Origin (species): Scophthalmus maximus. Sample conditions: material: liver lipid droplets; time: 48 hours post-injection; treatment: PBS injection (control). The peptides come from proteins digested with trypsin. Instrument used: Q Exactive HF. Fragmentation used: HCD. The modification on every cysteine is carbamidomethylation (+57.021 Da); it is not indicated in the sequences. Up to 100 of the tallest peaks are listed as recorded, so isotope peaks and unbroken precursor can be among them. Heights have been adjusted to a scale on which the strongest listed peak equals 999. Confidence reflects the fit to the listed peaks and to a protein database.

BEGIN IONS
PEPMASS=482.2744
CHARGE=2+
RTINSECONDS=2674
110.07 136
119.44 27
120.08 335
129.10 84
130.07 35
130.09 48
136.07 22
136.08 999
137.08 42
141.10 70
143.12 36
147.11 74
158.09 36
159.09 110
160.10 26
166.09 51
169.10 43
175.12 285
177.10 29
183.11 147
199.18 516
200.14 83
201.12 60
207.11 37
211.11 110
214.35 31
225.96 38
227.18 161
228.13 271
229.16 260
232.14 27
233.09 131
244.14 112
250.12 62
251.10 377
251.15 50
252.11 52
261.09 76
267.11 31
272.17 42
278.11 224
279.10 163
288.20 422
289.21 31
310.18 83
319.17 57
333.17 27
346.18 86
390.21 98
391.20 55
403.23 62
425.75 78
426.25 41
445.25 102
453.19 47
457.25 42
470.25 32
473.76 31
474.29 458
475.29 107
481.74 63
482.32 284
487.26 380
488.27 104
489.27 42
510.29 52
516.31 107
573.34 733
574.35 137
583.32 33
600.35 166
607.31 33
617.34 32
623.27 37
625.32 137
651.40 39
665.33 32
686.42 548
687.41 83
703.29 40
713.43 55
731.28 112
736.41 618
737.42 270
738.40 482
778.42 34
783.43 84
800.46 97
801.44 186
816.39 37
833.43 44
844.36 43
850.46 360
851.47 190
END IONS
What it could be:
1) LNYVWLR | almost certain
Precursor error: +0.5 ppm
Share of listed intensity explained: 35%
Backbone bonds with an ion: 6 of 6
Residues whose order the peaks leave open: none
Annotation:
| m/z | ion |
|---|---|
| 136.08 | immonium Y |
| 736.41 | y5 |
| 474.29 | y3 |
| 288.20 | y2 |
| 850.46 | y6 |
| 175.12 | y1 |
| 228.13 | b2 |
| 737.42 | y5 isotope |
| 851.47 | y6 isotope |
| 159.09 | immonium W |
| 211.11 | b2-NH3 |
| 475.29 | y3 isotope |
| 200.14 | a2 |
| 391.20 | b3 |
| 833.43 | y6-NH3 |
| 457.25 | y3-NH3 |
| 137.08 | immonium Y isotope |
| 158.09 | y1-NH3 |
| 289.21 | y2 isotope |
| 473.76 | precursor-NH3++ |
| 160.10 | immonium W isotope |